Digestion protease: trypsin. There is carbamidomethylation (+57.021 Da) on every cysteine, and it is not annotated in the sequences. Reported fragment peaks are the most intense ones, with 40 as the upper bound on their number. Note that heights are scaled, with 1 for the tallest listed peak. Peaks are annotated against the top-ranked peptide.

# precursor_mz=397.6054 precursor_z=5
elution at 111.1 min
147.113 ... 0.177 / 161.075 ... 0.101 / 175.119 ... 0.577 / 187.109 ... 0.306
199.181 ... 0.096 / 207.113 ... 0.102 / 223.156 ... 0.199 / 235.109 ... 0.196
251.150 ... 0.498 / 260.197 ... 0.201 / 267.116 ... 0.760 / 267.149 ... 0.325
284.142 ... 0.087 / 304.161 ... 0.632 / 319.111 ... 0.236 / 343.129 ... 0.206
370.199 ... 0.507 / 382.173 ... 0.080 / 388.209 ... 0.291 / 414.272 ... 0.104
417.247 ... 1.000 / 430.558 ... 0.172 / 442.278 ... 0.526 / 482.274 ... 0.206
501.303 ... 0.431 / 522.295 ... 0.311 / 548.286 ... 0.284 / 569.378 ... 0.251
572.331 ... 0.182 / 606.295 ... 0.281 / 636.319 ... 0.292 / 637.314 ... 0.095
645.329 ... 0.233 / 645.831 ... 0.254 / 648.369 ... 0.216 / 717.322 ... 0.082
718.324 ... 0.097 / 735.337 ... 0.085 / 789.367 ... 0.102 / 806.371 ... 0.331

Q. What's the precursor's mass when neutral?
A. 1982.991 Da, which is the difference m/z − 1.00728 multiplied by 5.

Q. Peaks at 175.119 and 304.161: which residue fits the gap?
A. The observed gap, 129.042, agrees with the residue mass of glutamate (E), 129.043.

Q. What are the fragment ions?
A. 417.247 [y(3)], 304.161 [y(2)], 175.119 [y(1)], 370.199 [b(3)-H2O], 251.150 [b(2)], 636.319 [b(11)-H2O^2], 388.209 [b(3)], 548.286 [y(4)], 645.831 [b(11)^2 13C], 645.329 [b(11)^2], 223.156 [a(2)], 572.331 [b(5)], 430.558 [b(11)^3]

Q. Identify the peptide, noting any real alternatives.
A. HLHIALQHSHDFMLER
Probability: 0.99

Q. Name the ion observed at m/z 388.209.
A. Peak m/z 388.209 -> b(3): the first 3 residues (HLH), charge 1+.